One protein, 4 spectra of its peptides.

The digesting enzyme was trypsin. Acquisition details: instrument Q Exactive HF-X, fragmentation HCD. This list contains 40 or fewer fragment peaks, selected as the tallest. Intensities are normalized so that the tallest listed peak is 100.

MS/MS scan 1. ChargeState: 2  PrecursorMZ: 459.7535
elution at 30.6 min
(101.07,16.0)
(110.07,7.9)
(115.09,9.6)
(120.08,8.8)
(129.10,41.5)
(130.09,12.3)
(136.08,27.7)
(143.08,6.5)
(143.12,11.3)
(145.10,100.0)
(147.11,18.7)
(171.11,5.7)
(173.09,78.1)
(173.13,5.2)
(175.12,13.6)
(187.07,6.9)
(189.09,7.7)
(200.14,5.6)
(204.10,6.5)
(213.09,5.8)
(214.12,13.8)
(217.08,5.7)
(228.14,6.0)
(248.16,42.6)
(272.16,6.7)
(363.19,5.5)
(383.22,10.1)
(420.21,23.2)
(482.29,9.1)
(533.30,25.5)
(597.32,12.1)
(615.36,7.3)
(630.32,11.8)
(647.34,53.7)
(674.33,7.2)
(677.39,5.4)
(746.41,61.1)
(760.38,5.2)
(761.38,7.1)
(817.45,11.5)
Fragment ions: 145.10 (a2); 173.09 (b2); 746.41 (y7); 647.34 (y6); 248.16 (y2); 129.10 (y1-H2O); 533.30 (y5); 420.21 (y4); 147.11 (y1); 214.12 (internal VN); 130.09 (y1-NH3); 630.32 (y6-NH3); 817.45 (y8); 143.12 (internal AV-CO); 189.09 (internal DT-CO); 272.16 (b3); 228.14 (internal NL); 171.11 (internal AV); 217.08 (internal DT); 200.14 (internal NL-CO); 363.19 (y3)
Hits:
1. TAVNLGDTK [0.99]
Looks chimeric with: KNSATIYDVAHR (3+, m/z 458.92): 175.12 (y1); 383.22 (y3); 482.29 (y4); 597.32 (y5); 615.36 (b6); 760.38 (y6)

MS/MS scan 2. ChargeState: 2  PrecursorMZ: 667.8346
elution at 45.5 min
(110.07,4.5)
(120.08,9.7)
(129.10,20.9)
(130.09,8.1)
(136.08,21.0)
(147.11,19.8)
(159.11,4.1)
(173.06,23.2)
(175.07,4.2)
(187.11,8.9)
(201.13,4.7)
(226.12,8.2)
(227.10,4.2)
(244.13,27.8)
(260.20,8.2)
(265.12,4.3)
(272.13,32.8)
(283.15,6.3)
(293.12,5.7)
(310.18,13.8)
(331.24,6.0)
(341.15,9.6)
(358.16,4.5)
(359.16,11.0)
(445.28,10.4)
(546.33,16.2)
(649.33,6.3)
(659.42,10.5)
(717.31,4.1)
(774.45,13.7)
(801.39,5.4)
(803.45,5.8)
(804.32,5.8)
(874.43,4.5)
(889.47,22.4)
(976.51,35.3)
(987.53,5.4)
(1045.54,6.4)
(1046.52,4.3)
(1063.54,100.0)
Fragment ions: 1063.54 (y10); 976.51 (y9); 272.13 (b3); 244.13 (a3); 173.06 (b2); 889.47 (y8); 129.10 (y1-H2O); 147.11 (y1); 546.33 (y5); 774.45 (y7); 359.16 (b4); 659.42 (y6); 445.28 (y4); 341.15 (b4-H2O); 187.11 (internal VS); 260.20 (y2); 130.09 (y1-NH3); 1045.54 (y10-H2O); 331.24 (y3); 175.07 (internal SS); 159.11 (internal VS-CO)
Hits:
1. DGVSSDDLTNALK [0.99]

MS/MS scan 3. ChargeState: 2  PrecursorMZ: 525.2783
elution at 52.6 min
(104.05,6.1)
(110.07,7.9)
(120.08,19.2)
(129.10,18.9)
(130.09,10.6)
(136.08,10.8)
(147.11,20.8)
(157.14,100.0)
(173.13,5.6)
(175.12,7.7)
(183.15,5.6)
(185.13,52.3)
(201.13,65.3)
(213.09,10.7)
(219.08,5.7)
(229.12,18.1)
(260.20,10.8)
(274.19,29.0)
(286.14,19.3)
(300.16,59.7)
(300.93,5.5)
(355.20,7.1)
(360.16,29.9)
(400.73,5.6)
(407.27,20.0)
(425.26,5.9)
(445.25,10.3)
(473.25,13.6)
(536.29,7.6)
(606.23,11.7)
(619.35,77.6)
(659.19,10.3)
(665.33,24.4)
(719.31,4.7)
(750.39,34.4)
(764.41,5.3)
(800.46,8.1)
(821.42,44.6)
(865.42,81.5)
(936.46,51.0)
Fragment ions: 157.14 (a2); 865.42 (y7); 619.35 (y5); 300.16 (b3); 185.13 (b2); 936.46 (y8); 750.39 (y6); 360.16 (internal PDF); 147.11 (y1); 407.27 (y3); 120.08 (F immonium); 129.10 (y1-H2O); 473.25 (internal PDFI); 260.20 (y2); 213.09 (internal PD); 130.09 (y1-NH3); 104.05 (M immonium)
Hits:
1. LADMPDFIK [0.99]

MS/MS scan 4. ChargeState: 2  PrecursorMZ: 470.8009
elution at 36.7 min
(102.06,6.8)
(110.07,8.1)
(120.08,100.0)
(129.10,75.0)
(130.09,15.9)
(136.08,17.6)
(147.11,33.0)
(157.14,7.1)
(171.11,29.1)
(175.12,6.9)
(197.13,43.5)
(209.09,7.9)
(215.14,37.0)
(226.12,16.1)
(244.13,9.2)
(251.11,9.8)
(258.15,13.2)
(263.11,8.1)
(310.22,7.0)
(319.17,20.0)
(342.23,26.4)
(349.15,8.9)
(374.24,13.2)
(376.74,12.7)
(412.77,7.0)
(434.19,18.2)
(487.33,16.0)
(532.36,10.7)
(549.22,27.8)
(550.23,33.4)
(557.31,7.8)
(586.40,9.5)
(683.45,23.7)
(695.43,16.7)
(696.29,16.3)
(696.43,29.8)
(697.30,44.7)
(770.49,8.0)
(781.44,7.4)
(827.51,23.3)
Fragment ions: 129.10 (y1-H2O); 147.11 (y1); 171.11 (b2); 342.23 (y6 2+); 683.45 (y6); 827.51 (y8); 487.33 (y4); 130.09 (y1-NH3); 374.24 (y3); 258.15 (b3); 376.74 (y7-H2O 2+); 586.40 (y5); 770.49 (y7); 310.22 (internal PVI)
Hits:
1. IGSPVIVQK [0.99]

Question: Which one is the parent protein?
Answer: 3-dehydroquinate synthase (aroB, A0AB35G176, Leuconostoc gelidum).

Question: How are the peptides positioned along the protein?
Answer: TAVNLGDTK (144-152), DGVSSDDLTNALK (280-292), IGSPVIVQK (335-343), LADMPDFIK (345-353).

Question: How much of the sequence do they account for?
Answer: Coverage = 40/353 residues = 11%.